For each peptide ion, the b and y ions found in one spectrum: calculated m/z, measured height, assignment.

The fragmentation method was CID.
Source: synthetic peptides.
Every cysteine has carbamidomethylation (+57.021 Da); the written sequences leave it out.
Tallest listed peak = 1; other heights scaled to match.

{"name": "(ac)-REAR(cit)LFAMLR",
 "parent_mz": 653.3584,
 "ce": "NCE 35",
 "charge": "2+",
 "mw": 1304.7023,
 "moz": [199.119, 288.203, 328.162, 399.199, 408.722, 419.243, 444.240, 490.281, 509.761, 554.303, 556.284, 566.303, 637.349, 750.433, 816.436, 887.473, 907.518, 978.555, 1018.514, 1107.598, 1131.598],
 "intensity": [0.05, 0.15, 0.27, 0.16, 0.61, 0.25, 0.20, 0.29, 1.00, 0.11, 0.11, 0.28, 0.91, 0.81, 0.37, 0.58, 0.18, 0.27, 0.43, 0.27, 0.71],
 "assignment": ["b1+", "y2+", "b2+", "b3+", "b6++", "y3+", "b7++", "y4+", "b8++", "y9++", "b4+", "b9++", "y5+", "y6+", "b6+", "b7+", "y7+", "y8+", "b8+", "y9+", "b9+"]}

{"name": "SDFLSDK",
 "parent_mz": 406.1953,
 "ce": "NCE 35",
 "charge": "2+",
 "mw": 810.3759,
 "moz": [147.113, 203.066, 231.632, 262.140, 305.166, 349.172, 350.135, 362.679, 462.256, 463.219, 550.251, 609.324, 665.278, 724.351],
 "intensity": [0.02, 0.42, 0.02, 0.02, 0.06, 0.38, 0.24, 0.01, 0.23, 0.12, 0.02, 1.00, 0.02, 0.03],
 "assignment": ["y1+", "b2+", "y4++", "y2+", "y5++", "y3+", "b3+", "y6++", "y4+", "b4+", "b5+", "y5+", "b6+", "y6+"]}

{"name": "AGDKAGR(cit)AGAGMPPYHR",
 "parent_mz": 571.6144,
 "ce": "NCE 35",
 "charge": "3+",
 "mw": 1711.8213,
 "moz": [175.119, 286.651, 312.178, 329.169, 335.177, 372.188, 400.697, 428.717, 429.208, 443.225, 457.228, 464.727, 475.241, 493.237, 500.246, 522.748, 528.756, 607.298, 619.801, 635.809, 657.331, 669.347, 671.328, 728.369, 735.375, 769.862, 785.390, 792.889, 800.387, 821.399, 856.427, 857.409, 913.449, 985.467, 1044.489],
 "intensity": [0.04, 0.03, 0.04, 0.02, 0.65, 0.03, 0.05, 0.02, 0.06, 0.03, 0.17, 0.02, 0.03, 0.06, 0.10, 0.13, 0.16, 0.02, 0.02, 0.04, 0.02, 1.00, 0.07, 0.03, 0.02, 0.11, 0.06, 0.06, 0.05, 0.01, 0.05, 0.10, 0.14, 0.02, 0.17],
 "assignment": ["y1+", "y4++", "y2+", "b7++", "y5++", "b4+", "y6++", "b10++", "y7++", "b5+", "b11++", "y8++", "y3+", "y9++", "b6+", "b12++", "y10++", "y11++", "b14++", "y12++", "b7+", "y5+", "y13++", "b8+", "y14++", "b16++", "b9+", "y15++", "y6+", "y16++", "b10+", "y7+", "b11+", "y9+", "b12+"]}

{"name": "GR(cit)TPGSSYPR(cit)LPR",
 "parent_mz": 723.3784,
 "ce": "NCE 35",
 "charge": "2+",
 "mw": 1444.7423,
 "moz": [215.114, 272.172, 279.138, 316.162, 322.654, 385.256, 404.185, 413.214, 445.248, 452.712, 470.236, 488.764, 517.275, 531.254, 542.341, 557.268, 565.801, 616.325, 636.323, 639.394, 644.300, 694.868, 802.457, 807.363, 889.489, 904.416, 976.521, 1033.542, 1061.501, 1130.595, 1174.585, 1231.643, 1271.638],
 "intensity": [0.04, 0.22, 0.02, 0.30, 0.02, 0.08, 0.04, 0.06, 0.05, 0.02, 0.08, 0.04, 0.04, 0.08, 0.12, 0.19, 1.00, 0.99, 0.14, 0.63, 0.18, 0.30, 0.17, 0.20, 0.15, 0.32, 0.14, 0.05, 0.05, 0.87, 0.20, 0.18, 0.14],
 "assignment": ["b2+", "y2+", "b6++", "b3+", "b7++", "y3+", "b8++", "b4+", "y7++", "b9++", "b5+", "y8++", "y9++", "b10++", "y4+", "b6+", "y10++", "y11++", "b12++", "y5+", "b7+", "y12++", "y6+", "b8+", "y7+", "b9+", "y8+", "y9+", "b10+", "y10+", "b11+", "y11+", "b12+"]}

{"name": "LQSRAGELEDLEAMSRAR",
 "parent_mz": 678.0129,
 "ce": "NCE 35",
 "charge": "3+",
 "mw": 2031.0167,
 "moz": [242.150, 243.145, 246.156, 310.668, 346.187, 402.257, 410.708, 467.250, 485.283, 489.289, 492.759, 524.764, 550.273, 556.320, 589.285, 606.815, 613.342, 620.330, 645.827, 691.367, 706.854, 710.348, 738.859, 742.384, 772.375, 774.378, 815.891, 820.409, 852.428, 855.468, 893.941, 895.944, 929.460, 933.493, 984.511, 1099.538, 1212.622, 1341.664],
 "intensity": [0.03, 0.03, 0.03, 0.02, 0.31, 0.01, 0.02, 1.00, 0.06, 0.05, 0.02, 0.19, 0.08, 0.03, 0.04, 0.03, 0.08, 0.06, 0.29, 0.08, 0.03, 0.02, 0.11, 0.18, 0.01, 0.19, 0.01, 0.06, 0.02, 0.06, 0.18, 0.02, 0.19, 0.02, 0.15, 0.57, 0.04, 0.08],
 "assignment": ["b2+", "b4++", "y2+", "y5++", "y6++", "y3+", "y7++", "y8++", "b4+", "y4+", "b9++", "y9++", "b10++", "b5+", "y10++", "b11++", "b6+", "y5+", "y11++", "y6+", "b13++", "y12++", "y13++", "b7+", "b14++", "y14++", "b15++", "y7+", "y15++", "b8+", "b16++", "y16++", "b17++", "y8+", "b9+", "b10+", "b11+", "b12+"]}

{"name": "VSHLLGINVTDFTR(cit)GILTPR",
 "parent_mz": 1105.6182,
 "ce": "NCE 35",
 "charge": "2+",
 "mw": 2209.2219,
 "moz": [324.167, 373.219, 437.251, 486.303, 550.335, 575.317, 588.822, 599.388, 607.356, 639.346, 656.409, 688.880, 699.375, 720.440, 745.902, 802.444, 806.428, 813.494, 834.483, 862.970, 887.497, 914.542, 933.552, 944.039, 970.036, 1012.568, 1018.562, 1034.599, 1056.084, 1061.610, 1149.626, 1176.637, 1277.685, 1296.695, 1376.753, 1397.742, 1490.796, 1554.828, 1603.880, 1611.849, 1660.902, 1724.933, 1773.986, 1838.017, 1887.070, 1939.065],
 "intensity": [0.08, 0.30, 0.11, 0.32, 0.29, 0.02, 0.03, 0.02, 0.29, 0.06, 0.83, 0.03, 0.04, 0.71, 0.04, 0.03, 0.05, 0.18, 0.20, 0.02, 0.02, 0.29, 0.63, 0.07, 0.25, 0.36, 0.22, 0.34, 0.16, 0.69, 0.46, 0.21, 0.57, 0.30, 0.15, 0.18, 1.00, 0.17, 0.18, 0.04, 0.77, 0.37, 0.28, 0.35, 0.05, 0.21],
 "assignment": ["b3+", "y3+", "b4+", "y4+", "b5+", "b11++", "y10++", "y5+", "b6+", "y11++", "y6+", "y12++", "b13++", "b7+", "y13++", "y14++", "b15++", "y7+", "b8+", "b16++", "y16++", "y8+", "b9+", "y17++", "b18++", "y18++", "b19++", "b10+", "y19++", "y9+", "b11+", "y10+", "y11+", "b12+", "y12+", "b13+", "y13+", "b14+", "y14+", "b15+", "y15+", "b16+", "y16+", "b17+", "y17+", "b18+"]}